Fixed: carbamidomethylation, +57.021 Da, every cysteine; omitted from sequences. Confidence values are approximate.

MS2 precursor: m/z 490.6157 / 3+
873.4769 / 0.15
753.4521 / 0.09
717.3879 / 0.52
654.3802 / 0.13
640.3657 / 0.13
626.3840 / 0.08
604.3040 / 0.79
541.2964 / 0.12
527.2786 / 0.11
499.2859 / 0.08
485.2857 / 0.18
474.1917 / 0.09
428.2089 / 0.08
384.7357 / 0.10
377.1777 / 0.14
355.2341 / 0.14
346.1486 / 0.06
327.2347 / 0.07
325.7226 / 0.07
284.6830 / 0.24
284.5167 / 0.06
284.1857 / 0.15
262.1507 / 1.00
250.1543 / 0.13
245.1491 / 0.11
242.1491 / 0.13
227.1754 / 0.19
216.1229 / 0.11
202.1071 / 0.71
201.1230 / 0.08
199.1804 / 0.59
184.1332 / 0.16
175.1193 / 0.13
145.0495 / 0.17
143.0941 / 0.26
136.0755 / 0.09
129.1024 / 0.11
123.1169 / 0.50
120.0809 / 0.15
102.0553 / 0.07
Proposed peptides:
1) IIAGLEGVLLNDSR (prob. 99%)
Calculated mass: 1468.8249 Da | Precursor mass error: +0.2 ppm | Intensity explained: 51% | Bond coverage: 9 of 13 | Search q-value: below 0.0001 | Organism: Ectocarpus siliculosus | Observed mass: 1468.825 Da
What each peak is: 102.06 E immonium; 175.12 y1; 199.18 a2; 227.18 b2; 242.15 int. IAG; 262.15 y2; 355.23 b4; 377.18 y3; 474.19 y4-NH3; 604.30 y5; 626.38 a7; 654.38 b7; 717.39 y6; 753.45 b8; 873.48 y8

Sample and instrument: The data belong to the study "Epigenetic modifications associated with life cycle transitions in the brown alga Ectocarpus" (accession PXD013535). The sample analysed here came from Ectocarpus siliculosus. The sample: strain: Ec32; material: histones from isolated nuclei; extract: acid-extracted histones, SDS-PAGE gel band, protease digest. The protease used was trypsin. Spectra were recorded on Q Exactive HF-X using HCD fragmentation.